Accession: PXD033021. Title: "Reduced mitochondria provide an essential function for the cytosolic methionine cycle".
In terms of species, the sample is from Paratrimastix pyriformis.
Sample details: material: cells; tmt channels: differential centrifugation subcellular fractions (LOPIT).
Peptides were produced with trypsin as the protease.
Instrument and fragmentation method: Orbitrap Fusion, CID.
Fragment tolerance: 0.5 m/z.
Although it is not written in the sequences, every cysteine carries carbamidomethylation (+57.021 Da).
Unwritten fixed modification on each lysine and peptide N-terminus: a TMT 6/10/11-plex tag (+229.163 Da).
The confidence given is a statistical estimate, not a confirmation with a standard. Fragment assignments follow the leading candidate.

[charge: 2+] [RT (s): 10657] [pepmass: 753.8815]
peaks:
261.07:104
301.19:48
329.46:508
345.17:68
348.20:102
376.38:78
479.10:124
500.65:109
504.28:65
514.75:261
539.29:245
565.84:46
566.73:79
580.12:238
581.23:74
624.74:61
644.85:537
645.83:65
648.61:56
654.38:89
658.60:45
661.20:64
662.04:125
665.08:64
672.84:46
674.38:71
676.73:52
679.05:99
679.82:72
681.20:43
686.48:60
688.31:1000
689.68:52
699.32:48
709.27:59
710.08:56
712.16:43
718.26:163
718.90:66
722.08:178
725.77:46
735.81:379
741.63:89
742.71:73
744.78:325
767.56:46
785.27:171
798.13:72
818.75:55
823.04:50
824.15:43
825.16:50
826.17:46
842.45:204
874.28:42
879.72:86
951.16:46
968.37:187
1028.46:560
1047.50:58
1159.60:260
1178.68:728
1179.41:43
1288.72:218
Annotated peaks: 348.20 is y3, 479.10 is y4, 722.08 is y6, 968.37 is y8, 1178.68 is y10, 329.46 is b1, 539.29 is b3, 654.38 is b4, 785.27 is b5, 842.45 is b6, 1028.46 is b7, 1159.60 is b8, 1288.72 is b9, 767.56 is b5-H2O, 301.19 is a1, 744.78 is prec-H2O++
Top candidate: VPIDMGWMESL
Estimated confidence: 99%
Precursor error: +1.5 ppm
Backbone bonds with an ion: 8 of 10
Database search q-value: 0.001
Protein match: Duf1000 Domain of Thioredoxin-Li 1 (PAPYR_4076, A0ABQ8UNG1)
Protein positions: 523-533
Precursor neutral mass: 1505.748 Da